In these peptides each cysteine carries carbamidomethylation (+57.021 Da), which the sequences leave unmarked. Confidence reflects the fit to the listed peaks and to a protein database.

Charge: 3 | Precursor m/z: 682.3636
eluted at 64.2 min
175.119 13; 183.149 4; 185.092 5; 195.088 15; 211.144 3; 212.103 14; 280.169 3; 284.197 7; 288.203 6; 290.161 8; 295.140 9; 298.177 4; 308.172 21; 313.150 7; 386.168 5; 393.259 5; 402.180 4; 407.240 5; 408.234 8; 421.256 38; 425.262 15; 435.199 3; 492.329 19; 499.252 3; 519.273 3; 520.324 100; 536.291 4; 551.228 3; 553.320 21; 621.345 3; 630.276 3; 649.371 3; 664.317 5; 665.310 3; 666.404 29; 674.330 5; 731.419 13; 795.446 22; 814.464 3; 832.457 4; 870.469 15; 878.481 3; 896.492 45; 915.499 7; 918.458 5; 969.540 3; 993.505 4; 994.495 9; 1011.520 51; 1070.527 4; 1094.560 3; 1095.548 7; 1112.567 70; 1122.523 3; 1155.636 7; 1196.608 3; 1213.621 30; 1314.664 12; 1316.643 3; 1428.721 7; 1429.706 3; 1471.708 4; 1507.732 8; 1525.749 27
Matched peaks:
y1 175.119
b2 195.088
int. PN 212.103
int. GLL 284.197
y2 288.203
b3-H2O 290.161
int. PNT-H2O 295.140
b3 308.172
int. PNT 313.150
a4 393.259
y3-NH3 408.234
b4 421.256
y3 425.262
a5 492.329
b5 520.324
y4-NH3 536.291
y4 553.320
int. PNTTTD 630.276
y5 666.404
b7 731.419
y6 795.446
b8-H2O 814.464
y7-H2O 878.481
y7 896.492
b9-H2O 915.499
y8-H2O 993.505
y8-NH3 994.495
y8 1011.520
y9-H2O 1094.560
y9-NH3 1095.548
y9 1112.567
y10 1213.621
y11 1314.664
y13 1525.749
Matches:
1. HGLLVPNTTTDTELQHIR: confident
Theoretical neutral mass: 2044.0702 Da | Matched intensity: 83% | Bonds covered: 15 of 17 | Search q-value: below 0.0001 | Measured neutral mass: 2044.069 Da

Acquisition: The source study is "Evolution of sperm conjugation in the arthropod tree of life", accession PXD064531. Sample conditions: organism: Cuerna striata; material: spermatostyles (pooled from several males); extract: SDS-PAGE gel slice, in-gel tryptic digest; fraction: gel slice 3. Digestion: trypsin. Instrument for these spectra: Orbitrap Fusion Lumos.